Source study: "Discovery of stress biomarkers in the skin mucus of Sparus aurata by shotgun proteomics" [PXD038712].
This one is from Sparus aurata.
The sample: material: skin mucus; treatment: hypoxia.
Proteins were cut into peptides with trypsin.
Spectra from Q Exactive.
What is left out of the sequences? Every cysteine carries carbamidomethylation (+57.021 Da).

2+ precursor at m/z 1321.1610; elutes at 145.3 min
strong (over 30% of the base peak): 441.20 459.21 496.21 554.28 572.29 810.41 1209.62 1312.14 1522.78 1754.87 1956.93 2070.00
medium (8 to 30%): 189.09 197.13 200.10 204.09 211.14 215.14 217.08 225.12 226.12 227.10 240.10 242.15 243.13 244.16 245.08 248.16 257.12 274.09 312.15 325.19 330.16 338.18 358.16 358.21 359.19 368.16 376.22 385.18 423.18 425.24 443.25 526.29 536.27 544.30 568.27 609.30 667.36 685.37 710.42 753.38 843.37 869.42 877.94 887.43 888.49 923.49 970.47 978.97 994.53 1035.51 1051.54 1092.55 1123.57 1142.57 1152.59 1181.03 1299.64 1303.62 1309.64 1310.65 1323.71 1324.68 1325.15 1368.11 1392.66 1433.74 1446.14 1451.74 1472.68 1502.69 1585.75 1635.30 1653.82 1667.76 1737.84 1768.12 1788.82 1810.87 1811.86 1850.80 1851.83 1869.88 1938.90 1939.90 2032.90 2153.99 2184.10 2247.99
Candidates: {"ELDTLISDTMAELGTYRENIQTK": "confident"}
Modified residues: none
Precursor mass error: +4.6 ppm
Intensity explained: 56%
Cleavages seen: 16 of 22
Protein match: Apolipoprotein Eb (apoeb, A0A2R2UKZ3)
Location: 64-86
Measured neutral mass: 2640.307 Da
Order not shown by the fragments: E1-L2, E12-L13, R17-I20, T22-K23
Ion assignments:
248.16 → y2
376.22 → y3
888.49 → y7
1051.54 → y8
1152.59 → y9
1209.62 → y10
1451.74 → y12
1522.78 → y13
1653.82 → y14
1754.87 → y15
877.94 → y15^2
1869.88 → y16
1956.93 → y17
978.97 → y17^2
2070.00 → y18
1035.51 → y18^2
1142.57 → y20^2
243.13 → b2
358.16 → b3
459.21 → b4
572.29 → b5
685.37 → b6
887.43 → b8
358.21 → y3-H2O
359.19 → y3-NH3
1433.74 → y12-H2O
753.38 → y13-NH3^2
1737.84 → y15-NH3
1939.90 → y17-NH3
225.12 → b2-H2O
441.20 → b4-H2O
554.28 → b5-H2O
667.36 → b6-H2O
869.42 → b8-H2O
970.47 → b9-H2O
215.14 → a2
330.16 → a3
544.30 → a5
1312.14 → precursor-H2O^2
189.09 → DT-CO internal
217.08 → DT internal
242.15 → IQ internal
443.25 → LDTL internal